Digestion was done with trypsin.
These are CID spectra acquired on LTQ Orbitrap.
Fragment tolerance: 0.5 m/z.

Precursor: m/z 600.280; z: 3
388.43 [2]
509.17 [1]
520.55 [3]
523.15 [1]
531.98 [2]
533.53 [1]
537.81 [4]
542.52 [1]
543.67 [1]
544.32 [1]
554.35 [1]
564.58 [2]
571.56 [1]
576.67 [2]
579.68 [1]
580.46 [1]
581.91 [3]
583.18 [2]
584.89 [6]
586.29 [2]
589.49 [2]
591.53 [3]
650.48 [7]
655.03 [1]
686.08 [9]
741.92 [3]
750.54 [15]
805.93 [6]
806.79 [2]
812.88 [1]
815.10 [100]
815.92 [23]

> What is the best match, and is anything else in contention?
AVEEAMETYKDDIER (99%)

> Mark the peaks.
y13++ at 815.10, y12++ at 750.54, y11++ at 686.08, y10++ at 650.48, y9++ at 584.89, y13-H2O++ at 805.93, y8++ at 520.55

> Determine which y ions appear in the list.
y8, y9, y10, y11, y12 and y13.

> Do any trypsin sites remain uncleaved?
1, namely after K10.

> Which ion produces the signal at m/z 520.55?
At m/z 520.55: y8++, corresponding to the last 8 residues (TYKDDIER), charge 2+.

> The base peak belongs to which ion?
At m/z 815.10: y13++, corresponding to the last 13 residues (EEAMETYKDDIER), charge 2+.